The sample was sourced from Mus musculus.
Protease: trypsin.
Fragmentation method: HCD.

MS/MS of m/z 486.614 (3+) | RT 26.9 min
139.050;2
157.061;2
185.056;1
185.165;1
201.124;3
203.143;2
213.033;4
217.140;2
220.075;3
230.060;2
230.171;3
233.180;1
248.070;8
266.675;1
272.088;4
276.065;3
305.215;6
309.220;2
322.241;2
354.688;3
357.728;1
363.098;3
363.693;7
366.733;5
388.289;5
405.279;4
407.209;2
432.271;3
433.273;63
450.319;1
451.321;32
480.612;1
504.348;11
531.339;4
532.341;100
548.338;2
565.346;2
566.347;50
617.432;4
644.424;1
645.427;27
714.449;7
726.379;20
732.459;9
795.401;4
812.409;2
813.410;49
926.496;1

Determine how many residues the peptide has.
It contains 7 residues.

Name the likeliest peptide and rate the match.
(+304.21)-QVISC(+57.02)DK(+304.21) (very strong, 99%)

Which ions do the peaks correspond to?
451.321 y1, 566.347 y2, 726.379 y3, 363.693 y3++, 813.410 y4, 407.209 y4++, 926.496 y5, 433.273 b1, 532.341 b2, 645.427 b3, 732.459 b4, 548.338 y2-H2O, 354.688 y3-H2O++, 795.401 y4-H2O, 714.449 b4-H2O, 405.279 a1, 504.348 a2, 617.432 a3, 480.612 prec-H2O+++, 201.124 internal IS, 220.075 internal SC(+57.02)-CO, 230.060 internal SC(+57.02)-H2O, 248.070 internal SC(+57.02), 276.065 internal C(+57.02)D, 363.098 internal SC(+57.02)D, 305.215 whole tag

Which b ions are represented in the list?
b1, b2, b3 and b4.

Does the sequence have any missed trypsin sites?
Zero missed sites.

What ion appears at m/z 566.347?
The peak at m/z 566.347 comes from y2, that is, the last 2 residues (DK), charge 1+.